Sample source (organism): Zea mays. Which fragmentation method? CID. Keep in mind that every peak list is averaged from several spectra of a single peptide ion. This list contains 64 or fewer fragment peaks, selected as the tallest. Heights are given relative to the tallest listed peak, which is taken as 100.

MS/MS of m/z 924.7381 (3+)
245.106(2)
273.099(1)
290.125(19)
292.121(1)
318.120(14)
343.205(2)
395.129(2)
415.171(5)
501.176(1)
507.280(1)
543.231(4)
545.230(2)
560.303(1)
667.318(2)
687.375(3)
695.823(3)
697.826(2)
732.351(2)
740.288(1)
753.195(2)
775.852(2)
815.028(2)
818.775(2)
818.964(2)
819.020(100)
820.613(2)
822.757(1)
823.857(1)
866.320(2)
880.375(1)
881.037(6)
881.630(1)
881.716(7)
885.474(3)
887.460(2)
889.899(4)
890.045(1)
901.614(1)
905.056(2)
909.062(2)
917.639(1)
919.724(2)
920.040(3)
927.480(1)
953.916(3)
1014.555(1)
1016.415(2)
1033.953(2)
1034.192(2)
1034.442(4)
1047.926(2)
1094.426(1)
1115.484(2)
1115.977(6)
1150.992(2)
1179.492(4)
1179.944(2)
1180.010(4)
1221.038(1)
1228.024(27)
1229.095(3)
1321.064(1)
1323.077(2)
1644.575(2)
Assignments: 343.205 is y_3 +PAR, 687.375 is y_7, 885.474 is y_9 +PT, 507.280 is y_10++ +K, 667.318 is y_12++ +C[Carbamidomethyl]C[Carbamidomethyl], 695.823 is y_13++ +G, 953.916 is y_18++, 1033.953 is y_19++ +C[Carbamidomethyl], 1115.484 is y_20++ +Y, 1150.992 is y_21++ +A, 1179.492 is y_22++ +G, 1228.024 is y_23++ +P, 819.020 is y_23+++, 1321.064 is y_24++ +W, 881.037 is y_24+++, 318.120 is b_2 +MW, 415.171 is b_3 +P, 543.231 is b_5 +GA, 866.320 is b_7 +YC[Carbamidomethyl], 880.375 is y_17-H2O++, 1034.442 is b_18-H2O++, 290.125 is a_2, 292.121 is int(GAY), 395.129 is int(AYC[Carbamidomethyl]), 1115.977 is y_20++ isotope, 1180.010 is y_22++ isotope
Hits:
- MWPGAYC[Carbamidomethyl]EQTSAGC[Carbamidomethyl]C[Carbamidomethyl]KPTTGVSPAR (confident, 99%)
Mods: carbamidomethylation on C7, carbamidomethylation on C14 and carbamidomethylation on C15; Molecular formula: C115H178N34O38S4; Matched intensity: 76%; Cleavages seen: 13 of 24; Order not shown by the fragments: E8-A12, P17-T18, T19-S22, P23-R25